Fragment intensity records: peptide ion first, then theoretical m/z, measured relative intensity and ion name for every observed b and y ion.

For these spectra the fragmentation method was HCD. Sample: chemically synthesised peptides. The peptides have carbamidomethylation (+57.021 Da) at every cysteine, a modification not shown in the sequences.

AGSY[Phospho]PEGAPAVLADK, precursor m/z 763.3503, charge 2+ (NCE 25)
1) 147.11[4%] (y1)
2) 216.10[3%] (b3)
3) 262.14[3%] (y2)
4) 333.18[8%] (y3)
5) 446.26[12%] (y4)
6) 459.13[33%] (b4)
7) 534.29[17%] (y11^2)
8) 655.81[10%] (y12^2)
9) 685.22[3%] (b6)
10) 699.32[9%] (y13^2)
11) 713.42[24%] (y7)
12) 727.83[5%] (y14^2)
13) 813.28[9%] (b8)
14) 841.48[11%] (y9)
15) 970.52[2%] (y10)
16) 1067.57[100%] (y11)
17) 1080.44[5%] (b11)
18) 1193.52[3%] (b12)
19) 1310.60[3%] (y12)
20) 1379.59[3%] (b14)

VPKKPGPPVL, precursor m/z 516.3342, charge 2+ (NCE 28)
1) 132.10[1%] (y1)
2) 197.13[6%] (b2)
3) 325.22[3%] (b3)
4) 328.22[2%] (y3)
5) 352.73[1%] (b7^2)
6) 401.25[25%] (b8^2)
7) 418.27[7%] (y8^2)
8) 425.28[3%] (y4)
9) 450.79[10%] (b9^2)
10) 453.32[3%] (b4)
11) 466.80[100%] (y9^2)
12) 579.35[12%] (y6)
13) 704.45[5%] (b7)
14) 707.45[10%] (y7)
15) 801.50[4%] (b8)
16) 835.54[14%] (y8)
17) 932.59[11%] (y9)

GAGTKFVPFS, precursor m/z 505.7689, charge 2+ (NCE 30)
1) 106.05[22%] (y1)
2) 129.07[7%] (b2)
3) 186.09[2%] (b3)
4) 253.12[10%] (y2)
5) 287.14[5%] (b4)
6) 331.19[3%] (b7^2)
7) 350.17[37%] (y3)
8) 379.71[29%] (b8^2)
9) 415.23[6%] (b5)
10) 449.24[2%] (y4)
11) 562.30[20%] (b6)
12) 661.37[100%] (b7)
13) 724.40[1%] (y6)
14) 758.42[3%] (b8)
15) 882.47[3%] (y8)
16) 905.49[11%] (b9)

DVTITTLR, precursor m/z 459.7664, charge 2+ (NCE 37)
1) 175.12[27%] (y1)
2) 215.10[29%] (b2)
3) 288.20[6%] (y2)
4) 316.15[10%] (b3)
5) 389.25[14%] (y3)
6) 490.30[96%] (y4)
7) 603.38[39%] (y5)
8) 704.43[100%] (y6)

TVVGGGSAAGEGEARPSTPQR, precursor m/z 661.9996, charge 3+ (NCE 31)
1) 175.12[2%] (y1)
2) 201.12[36%] (b2)
3) 300.19[4%] (b3)
4) 456.75[4%] (y8^2)
5) 549.79[7%] (y10^2)
6) 614.31[1%] (y11^2)
7) 642.82[15%] (y12^2)
8) 678.34[16%] (y13^2)
9) 685.36[4%] (y6)
10) 713.86[11%] (y14^2)
11) 757.38[9%] (b10)
12) 785.88[10%] (y16^2)
13) 814.39[26%] (y17^2)
14) 842.90[100%] (y18^2)
15) 892.44[82%] (y19^2)

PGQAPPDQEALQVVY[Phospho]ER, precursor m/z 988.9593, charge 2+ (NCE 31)
1) 175.12[4%] (y1)
2) 283.14[23%] (b3)
3) 304.16[2%] (y2)
4) 354.18[18%] (b4)
5) 451.23[5%] (b5)
6) 547.19[8%] (y3)
7) 646.26[8%] (y4)
8) 663.31[4%] (b7)
9) 745.33[7%] (y5)
10) 763.85[5%] (y12^2)
11) 791.37[2%] (b8)
12) 812.37[100%] (y13^2)
13) 847.89[3%] (y14^2)
14) 873.39[2%] (y6)
15) 920.41[2%] (b9)
16) 986.47[4%] (y7)
17) 991.45[1%] (b10)
18) 1057.51[7%] (y8)
19) 1186.55[4%] (y9)
20) 1232.59[2%] (b12)
21) 1314.61[2%] (y10)
22) 1331.66[1%] (b13)
23) 1429.64[5%] (y11)
24) 1430.73[2%] (b14)
25) 1526.69[10%] (y12)
26) 1623.74[14%] (y13)
27) 1694.78[1%] (y14)

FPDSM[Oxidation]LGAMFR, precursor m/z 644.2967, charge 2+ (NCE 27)
1) 175.12[17%] (y1)
2) 245.13[15%] (b2)
3) 322.19[3%] (y2)
4) 360.16[7%] (b3)
5) 421.21[1%] (y7^2)
6) 447.19[2%] (b4)
7) 453.23[8%] (y3)
8) 522.24[9%] (y9^2)
9) 524.26[7%] (y4)
10) 570.76[100%] (y10^2)
11) 581.29[25%] (y5)
12) 594.22[2%] (b5)
13) 694.37[17%] (y6)
14) 707.31[4%] (b6)
15) 835.37[1%] (b8)
16) 841.41[20%] (y7)
17) 928.44[27%] (y8)
18) 966.41[2%] (b9)
19) 1043.46[25%] (y9)
20) 1140.52[11%] (y10)

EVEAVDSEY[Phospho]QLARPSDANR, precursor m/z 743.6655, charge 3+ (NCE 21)
1) 229.12[5%] (b2)
2) 358.16[5%] (b3)
3) 360.20[1%] (y3)
4) 408.21[5%] (y7^2)
5) 429.20[7%] (b4)
6) 443.73[2%] (y8^2)
7) 500.27[2%] (y9^2)
8) 528.27[8%] (b5)
9) 659.31[6%] (y6)
10) 685.81[6%] (y11^2)
11) 750.34[7%] (y12^2)
12) 785.84[4%] (b13^2)
13) 793.85[25%] (y13^2)
14) 851.37[100%] (y14^2)
15) 900.90[36%] (y15^2)
16) 936.42[21%] (y16^2)
17) 1000.94[20%] (y17^2)